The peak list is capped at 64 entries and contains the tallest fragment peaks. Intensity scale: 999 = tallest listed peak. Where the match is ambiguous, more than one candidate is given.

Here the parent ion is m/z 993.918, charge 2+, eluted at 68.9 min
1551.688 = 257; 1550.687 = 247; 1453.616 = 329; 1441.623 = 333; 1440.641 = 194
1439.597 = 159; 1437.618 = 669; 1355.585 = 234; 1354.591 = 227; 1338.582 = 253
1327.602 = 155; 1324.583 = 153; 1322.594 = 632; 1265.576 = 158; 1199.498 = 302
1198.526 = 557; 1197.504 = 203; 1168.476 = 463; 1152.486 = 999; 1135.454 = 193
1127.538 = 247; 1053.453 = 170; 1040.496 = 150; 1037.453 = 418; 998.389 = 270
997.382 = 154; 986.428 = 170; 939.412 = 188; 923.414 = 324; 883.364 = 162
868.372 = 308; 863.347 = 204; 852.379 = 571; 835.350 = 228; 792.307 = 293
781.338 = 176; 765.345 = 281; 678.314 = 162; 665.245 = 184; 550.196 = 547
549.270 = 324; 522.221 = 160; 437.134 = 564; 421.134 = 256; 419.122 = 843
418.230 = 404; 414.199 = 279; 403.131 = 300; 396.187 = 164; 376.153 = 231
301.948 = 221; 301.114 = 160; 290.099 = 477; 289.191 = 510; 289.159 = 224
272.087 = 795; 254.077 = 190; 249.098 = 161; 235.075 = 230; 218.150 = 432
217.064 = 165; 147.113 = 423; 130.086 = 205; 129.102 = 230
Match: DSSM(ox)LDGLDNASSEMEAAK (0.99)
Mods: oxidation on M4
Molecular formula: C77H127N21O36S2
Calculated mass: 1985.8194 Da
Intensity explained: 58%
Bond coverage: 16 of 18
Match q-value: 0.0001
Observed mass: 1985.821 Da
Fragment ions:
- y11, 1152.49
- b4-H2O, 419.12
- b3-H2O, 272.09
- y14, 1437.62
- y13, 1322.59
- y8, 852.38
- b4, 437.13
- y3, 289.19
- b3, 290.10
- y2, 218.15
- y1, 147.11
- y10, 1037.45
- y4, 418.23
- y9, 923.41
- y5, 549.27
- y7, 765.35
- internal-LDNA, 414.20
- y15+i, 1551.69
- y15, 1550.69
- internal-M(ox)LD, 376.15
- y1-H2O, 129.10
- internal-SM(ox), 235.08
- b8, 835.35
- y1-NH3, 130.09
- b11, 1135.45
- b6, 665.25
- internal-SM(ox)-H2O, 217.06
- y6, 678.31
- internal-DNA, 301.11
- y12, 1265.58

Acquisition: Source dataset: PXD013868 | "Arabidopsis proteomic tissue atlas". The analysed material came from Arabidopsis thaliana. Proteins were cut into peptides with trypsin. Fragmentation by HCD; spectra measured on Q Exactive HF.